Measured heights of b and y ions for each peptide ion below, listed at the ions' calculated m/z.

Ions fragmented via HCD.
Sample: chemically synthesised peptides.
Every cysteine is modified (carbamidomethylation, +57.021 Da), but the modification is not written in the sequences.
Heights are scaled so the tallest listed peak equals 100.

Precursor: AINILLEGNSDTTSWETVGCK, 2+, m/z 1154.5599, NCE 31
147.113 13 y1
185.128 13 b2
299.171 95 b3
307.143 7 y2
364.165 67 y3
412.255 100 b4
463.233 22 y4
525.340 59 b5
564.281 18 y5
638.424 21 b6
693.324 31 y6
767.466 11 b7
824.488 3 b8
835.852 4 y15^2
879.403 11 y7
892.394 2 y16^2
938.531 1 b9
948.936 2 y17^2
966.435 19 y8
1025.563 7 b10
1067.483 15 y9
1140.589 1 b11
1168.530 11 y10
1283.557 12 y11
1342.685 2 b13
1370.589 19 y12
1484.632 9 y13
1541.654 50 y14
1670.696 27 y15
1783.780 14 y16
1845.886 1 b17
1896.864 2 y17

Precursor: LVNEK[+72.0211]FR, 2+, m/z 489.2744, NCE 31
175.119 10 y1
213.160 20 b2
322.187 9 y2
326.177 1 y4^2
327.203 3 b3
383.198 2 y5^2
402.219 1 b6^2
432.732 1 y6^2
456.245 1 b4
522.303 12 y3
651.346 12 y4
656.361 1 b5
765.389 100 y5
803.430 1 b6
864.457 17 y6

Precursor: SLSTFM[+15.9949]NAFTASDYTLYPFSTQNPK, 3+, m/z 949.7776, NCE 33
147.113 23 y1
201.123 20 b2
244.166 12 y2
358.208 13 y3
459.738 9 y8^2
674.347 22 y6
821.415 16 y7
868.387 13 b8
918.468 100 y8
1081.531 29 y9

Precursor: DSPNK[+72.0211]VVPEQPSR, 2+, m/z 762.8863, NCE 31
175.119 23 y1
262.151 5 y2
300.119 2 b3
357.177 3 b6^2
357.182 3 y6^2
359.204 17 y3
414.162 7 b4
456.251 3 y8^2
487.262 19 y4
556.309 2 y9^2
614.278 18 b5
616.305 6 y5
632.314 1 b11^2
661.857 4 y11^2
713.346 100 b6
713.358 100 y6
812.415 40 b7
812.426 40 y7
909.468 2 b8
911.495 23 y8
1111.611 3 y9

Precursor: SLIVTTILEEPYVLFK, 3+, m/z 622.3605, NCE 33
147.113 13 y1
201.123 16 b2
314.207 100 b3
413.276 84 b4
448.250 2 y7^2
512.771 1 y8^2
514.324 39 b5
676.379 18 y11^2
726.903 12 y12^2
776.437 18 y13^2
832.979 4 y14^2
895.492 2 y7
1351.751 7 y11
1452.798 2 y12

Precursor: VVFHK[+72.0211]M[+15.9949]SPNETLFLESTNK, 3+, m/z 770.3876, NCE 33
147.113 30 y1
181.605 28 y3^2
199.144 21 b2
261.156 42 y2
362.203 31 y3
449.235 47 y4
483.271 8 b4
564.779 11 b9^2
578.278 38 y5
629.300 17 b10^2
679.824 15 b11^2
683.388 27 b5
691.362 62 y6
696.854 6 y12^2
830.423 33 b6
838.430 100 y7
866.442 10 b14^2
917.455 62 b7
951.515 34 y8
1052.562 20 y9
1128.551 17 b9
1181.605 16 y10
1257.593 12 b10
1295.648 8 y11

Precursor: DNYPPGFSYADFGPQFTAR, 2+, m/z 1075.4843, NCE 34
175.119 23 y1
230.077 54 b2
246.156 7 y2
347.204 8 y3
393.140 10 b3
494.272 8 y4
719.383 12 y6
776.405 27 y7
830.891 16 y15^2
879.418 100 y16^2
923.473 65 y8
1038.500 23 y9
1109.537 23 y10
1272.601 23 y11
1359.633 35 y12
1506.701 10 y13
1563.723 13 y14
1660.775 32 y15
1757.828 13 y16

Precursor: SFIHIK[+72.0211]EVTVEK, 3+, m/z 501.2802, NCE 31
147.113 47 y1
235.108 39 b2
238.639 1 y4^2
243.129 2 b4^2
276.155 41 y2
288.174 2 y5^2
348.192 3 b3
352.695 1 y6^2
375.224 18 y3
399.729 5 b6^2
452.753 4 y7^2
464.250 4 b7^2
476.271 50 y4
485.251 23 b4
509.295 6 y8^2
564.308 4 b9^2
575.340 75 y5
577.824 90 y9^2
598.335 14 b5
634.366 100 y10^2
704.383 43 y6
707.901 13 y11^2
798.451 13 b6
904.499 30 y7
927.493 18 b7
1017.583 48 y8
1026.562 1 b8
1127.609 2 b9
1154.642 2 y9

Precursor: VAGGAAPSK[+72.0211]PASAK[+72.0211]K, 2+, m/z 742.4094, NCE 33
147.113 11 y1
171.113 7 b2
228.134 2 b3
285.156 6 b4
347.229 7 y2
356.193 12 b5
418.266 5 y3
427.230 8 b6
437.256 2 y7^2
505.298 7 y4
529.298 26 y9^2
564.817 6 y10^2
576.335 1 y5
673.388 63 y6
811.431 1 b9
873.504 7 y7
960.536 8 y8
1057.589 100 y9
1128.626 18 y10
1199.663 4 y11
1256.684 2 y12
1313.706 6 y13